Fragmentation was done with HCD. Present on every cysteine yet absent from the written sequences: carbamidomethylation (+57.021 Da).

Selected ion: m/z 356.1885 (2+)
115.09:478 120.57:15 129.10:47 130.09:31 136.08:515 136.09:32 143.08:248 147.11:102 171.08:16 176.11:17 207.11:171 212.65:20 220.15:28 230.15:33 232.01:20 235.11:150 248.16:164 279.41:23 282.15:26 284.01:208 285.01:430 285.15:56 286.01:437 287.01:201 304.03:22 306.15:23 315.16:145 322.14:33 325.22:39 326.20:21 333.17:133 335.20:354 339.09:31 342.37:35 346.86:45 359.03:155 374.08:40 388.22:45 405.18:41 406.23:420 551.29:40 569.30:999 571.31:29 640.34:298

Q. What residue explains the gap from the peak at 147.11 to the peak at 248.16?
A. The residue mass of threonine (T) is 101.05, which matches the gap of 101.05.

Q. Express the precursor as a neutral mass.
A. 710.362 Da, obtained as 2 × (m/z − 1.00728).

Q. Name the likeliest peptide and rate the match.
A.
* AAYASTK	99%

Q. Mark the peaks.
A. a2 at 115.09 | y1-H2O at 129.10 | y1-NH3 at 130.09 | imm. Y at 136.08 | b2 at 143.08 | y1 at 147.11 | internal-AY-CO at 207.11 | y2-H2O at 230.15 | internal-AY at 235.11 | y2 at 248.16 | y5++ at 285.15 | b3 at 306.15 | internal-YAS at 322.14 | y3 at 335.20 | y4-H2O at 388.22 | y4 at 406.23 | y5-H2O at 551.29 | y5 at 569.30 | y6 at 640.34

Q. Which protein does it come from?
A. Perilipin-3 (PLIN3, O60664), residues 44 to 50.

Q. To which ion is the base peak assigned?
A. m/z 569.30 corresponds to y5, i.e. the last 5 residues (YASTK), charge 1+.

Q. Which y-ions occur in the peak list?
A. y1, y2, y3, y4, y5 and y6.

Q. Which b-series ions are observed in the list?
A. b2 and b3.